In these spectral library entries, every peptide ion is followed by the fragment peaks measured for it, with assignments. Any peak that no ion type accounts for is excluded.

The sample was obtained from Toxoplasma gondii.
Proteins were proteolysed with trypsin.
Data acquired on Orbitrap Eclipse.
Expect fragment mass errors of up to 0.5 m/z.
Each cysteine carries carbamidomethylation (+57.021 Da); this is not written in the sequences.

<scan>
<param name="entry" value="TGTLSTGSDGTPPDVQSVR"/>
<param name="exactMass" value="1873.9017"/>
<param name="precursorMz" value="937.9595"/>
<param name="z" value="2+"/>
<masses>175.1 242.1 260.2 355.2 361.3 442.2 489.3 588.4 589.4 703.4 800.5 880.6 897.6 898.6 929.4 998.7 1055.7 1056.7 1170.7 1171.7 1257.8 1258.8 1314.8 1315.8 1415.8 1416.8 1502.9 1503.8</masses>
<heights>62 114 143 82 93 63 77 214 60 51 91 46 999 550 119 82 218 121 100 69 71 62 217 170 156 137 110 115</heights>
<ann>"y1" "b3-H2O" "b3" "b4-H2O" "y3" "b5-H2O" "y4" "y5" "y5 isotope" "y6" "y7" "y8-NH3" "y8" "y8 isotope" "precursor-H2O^2+" "y9" "y10" "y10 isotope" "y11" "y11 isotope" "y12" "y12 isotope" "y13" "y13 isotope" "y14" "y14 isotope" "y15" "y15 isotope"</ann>
</scan>
Confidence in the match: high, 99%

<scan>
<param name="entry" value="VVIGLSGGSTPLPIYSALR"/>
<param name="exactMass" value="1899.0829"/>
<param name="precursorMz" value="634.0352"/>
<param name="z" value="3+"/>
<masses>171.1 175.1 199.2 369.3 410.4 446.2 482.5 541.6 609.4 683.4 722.6 752.5 819.6 820.6 853.5 1029.8 1030.7</masses>
<heights>205 95 206 110 531 110 116 90 403 92 156 97 999 515 137 180 94</heights>
<ann>"a2" "y1" "b2" "b4" "y7^2+" "y4" "b5" "b12^2+" "y5" "b8" "y6" "b9-H2O" "y7" "y7 isotope" "b10-H2O" "y9" "y9 isotope"</ann>
</scan>
Confidence in the match: high, 99%